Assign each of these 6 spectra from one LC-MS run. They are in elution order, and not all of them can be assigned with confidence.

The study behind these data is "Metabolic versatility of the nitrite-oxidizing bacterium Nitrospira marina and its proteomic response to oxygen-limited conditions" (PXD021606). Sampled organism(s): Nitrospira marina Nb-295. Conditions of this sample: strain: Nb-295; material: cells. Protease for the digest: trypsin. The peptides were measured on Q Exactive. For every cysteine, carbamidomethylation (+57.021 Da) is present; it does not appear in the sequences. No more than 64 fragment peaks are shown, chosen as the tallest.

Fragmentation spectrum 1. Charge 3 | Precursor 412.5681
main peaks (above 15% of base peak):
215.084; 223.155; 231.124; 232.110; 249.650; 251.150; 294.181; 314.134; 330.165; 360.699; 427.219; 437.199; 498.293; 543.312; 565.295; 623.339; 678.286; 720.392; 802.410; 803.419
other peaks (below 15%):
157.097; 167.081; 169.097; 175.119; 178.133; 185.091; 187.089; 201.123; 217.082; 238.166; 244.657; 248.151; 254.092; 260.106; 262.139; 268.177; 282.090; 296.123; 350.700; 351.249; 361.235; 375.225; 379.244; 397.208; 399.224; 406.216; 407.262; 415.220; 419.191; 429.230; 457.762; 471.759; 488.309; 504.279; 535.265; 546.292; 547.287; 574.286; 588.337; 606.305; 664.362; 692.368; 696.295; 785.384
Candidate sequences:
* HIKHPSELFK (confidence 0.99)
Modified residues: none
Monoisotopic mass: 1234.6822 Da
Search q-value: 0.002
Neutral mass: 1234.682 Da
Fragment assignments:
  223.155 a(2)+
  249.650 b(4)-H2O++
  251.150 b(2)+
  294.181 y(2)+
  296.123 PSE-H2O internal
  314.134 PSE internal
  330.165 SEL internal
  350.700 b(6)++
  351.249 a(3)+
  360.699 y(6)++
  361.235 b(3)-H2O+
  379.244 b(3)+
  406.216 b(7)-H2O++
  407.262 y(3)+
  415.220 b(7)++
  427.219 PSEL internal
  429.230 y(7)++
  471.759 b(8)++
  498.293 b(4)-H2O+
  574.286 PSELF internal
  606.305 y(5)-NH3+
  623.339 y(5)+
  720.392 y(6)+

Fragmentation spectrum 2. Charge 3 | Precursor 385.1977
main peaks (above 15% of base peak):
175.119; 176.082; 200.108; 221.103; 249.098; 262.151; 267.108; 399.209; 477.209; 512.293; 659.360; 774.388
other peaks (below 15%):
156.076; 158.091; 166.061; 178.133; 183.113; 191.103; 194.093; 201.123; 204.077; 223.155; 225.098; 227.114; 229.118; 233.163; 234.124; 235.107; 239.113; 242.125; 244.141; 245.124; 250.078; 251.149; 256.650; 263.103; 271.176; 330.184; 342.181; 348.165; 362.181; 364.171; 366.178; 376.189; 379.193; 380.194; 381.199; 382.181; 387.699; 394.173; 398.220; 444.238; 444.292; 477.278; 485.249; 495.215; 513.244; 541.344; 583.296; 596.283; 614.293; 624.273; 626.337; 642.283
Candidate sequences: no confident match
Neutral mass: 1152.571 Da

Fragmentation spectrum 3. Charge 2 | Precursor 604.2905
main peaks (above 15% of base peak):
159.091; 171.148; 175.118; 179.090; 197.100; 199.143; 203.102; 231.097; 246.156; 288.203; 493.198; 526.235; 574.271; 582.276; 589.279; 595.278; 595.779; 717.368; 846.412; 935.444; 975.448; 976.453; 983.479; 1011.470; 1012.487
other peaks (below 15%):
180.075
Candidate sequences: no reliable match
Neutral mass: 1206.566 Da

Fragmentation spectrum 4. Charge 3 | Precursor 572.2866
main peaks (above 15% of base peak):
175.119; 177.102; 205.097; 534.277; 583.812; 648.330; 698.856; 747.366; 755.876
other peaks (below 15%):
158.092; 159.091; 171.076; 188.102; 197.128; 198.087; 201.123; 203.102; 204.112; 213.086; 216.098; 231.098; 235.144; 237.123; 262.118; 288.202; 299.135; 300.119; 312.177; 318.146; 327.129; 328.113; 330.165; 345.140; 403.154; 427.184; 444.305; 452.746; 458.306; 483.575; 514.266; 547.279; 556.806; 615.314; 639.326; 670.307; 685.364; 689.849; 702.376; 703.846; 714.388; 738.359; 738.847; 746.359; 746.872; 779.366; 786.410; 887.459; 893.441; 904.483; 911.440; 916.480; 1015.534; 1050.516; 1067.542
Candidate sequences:
* GFNTEVYTTEEIRR (confidence 0.99)
Modified residues: none
Monoisotopic mass: 1713.8322 Da
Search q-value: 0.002
Neutral mass: 1713.838 Da
Fragment assignments:
  158.092 y(1)-NH3+
  175.119 y(1)+
  177.102 a(2)+
  188.102 NT-CO internal
  198.087 NT-H2O internal
  203.102 TT internal
  205.097 b(2)+
  213.086 TE-H2O internal
  216.098 NT internal
  231.098 TE internal
  262.118 FN internal
  327.129 NTE-H2O internal
  330.165 TEV internal
  345.140 NTE internal
  444.305 y(3)+
  452.746 y(7)++
  534.277 y(8)++
  583.812 y(9)++
  639.326 y(10)-H2O++
  648.330 y(10)++
  685.364 y(5)-NH3+
  689.849 y(11)-H2O++
  698.856 y(11)++
  746.872 y(12)-H2O++
  747.366 y(12)-NH3++
  755.876 y(12)++
  786.410 y(6)-NH3+
  887.459 y(7)-NH3+
  904.483 y(7)+
  1050.516 y(8)-NH3+
  1067.542 y(8)+

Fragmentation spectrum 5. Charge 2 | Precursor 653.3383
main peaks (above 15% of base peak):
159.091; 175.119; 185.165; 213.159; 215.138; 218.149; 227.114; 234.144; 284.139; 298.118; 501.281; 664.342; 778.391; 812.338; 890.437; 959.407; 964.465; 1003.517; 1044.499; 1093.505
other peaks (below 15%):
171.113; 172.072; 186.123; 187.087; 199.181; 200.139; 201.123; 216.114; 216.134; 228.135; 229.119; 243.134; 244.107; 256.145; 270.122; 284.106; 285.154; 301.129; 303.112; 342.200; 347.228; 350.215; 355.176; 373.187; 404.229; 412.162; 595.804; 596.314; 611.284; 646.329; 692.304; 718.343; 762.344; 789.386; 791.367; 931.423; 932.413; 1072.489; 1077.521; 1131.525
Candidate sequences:
* VLEWNYPWAK (confidence 0.98)
Modified residues: none
Monoisotopic mass: 1304.6554 Da
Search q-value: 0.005
Neutral mass: 1304.662 Da
Fragment assignments:
  159.091 imm W
  185.165 a(2)+
  200.139 y(2)-H2O+
  201.123 y(2)-NH3+
  213.159 b(2)+
  215.138 LE-CO internal
  218.149 y(2)+
  243.134 LE internal
  256.145 PW-CO internal
  284.139 PW internal
  301.129 WN internal
  342.200 b(3)+
  355.176 PWA internal
  404.229 y(3)+
  501.281 y(4)+
  664.342 y(5)+
  778.391 y(6)+
  964.465 y(7)+
  1093.505 y(8)+

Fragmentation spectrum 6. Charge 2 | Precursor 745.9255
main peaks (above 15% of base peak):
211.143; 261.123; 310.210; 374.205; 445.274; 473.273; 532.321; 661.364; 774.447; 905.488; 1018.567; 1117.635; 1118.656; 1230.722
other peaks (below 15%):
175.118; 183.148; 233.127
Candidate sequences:
* YPLVLMLEPLFR (confidence 0.99)
Modified residues: none
Monoisotopic mass: 1489.8367 Da
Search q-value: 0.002
Neutral mass: 1489.836 Da
Fragment assignments:
  175.118 y(1)+
  183.148 PL-CO internal
  211.143 PL internal
  233.127 a(2)+
  261.123 b(2)+
  310.210 PLV internal
  374.205 b(3)+
  473.273 b(4)+
  532.321 y(4)+
  661.364 y(5)+
  774.447 y(6)+
  905.488 y(7)+
  1018.567 y(8)+
  1117.635 y(9)+
  1230.722 y(10)+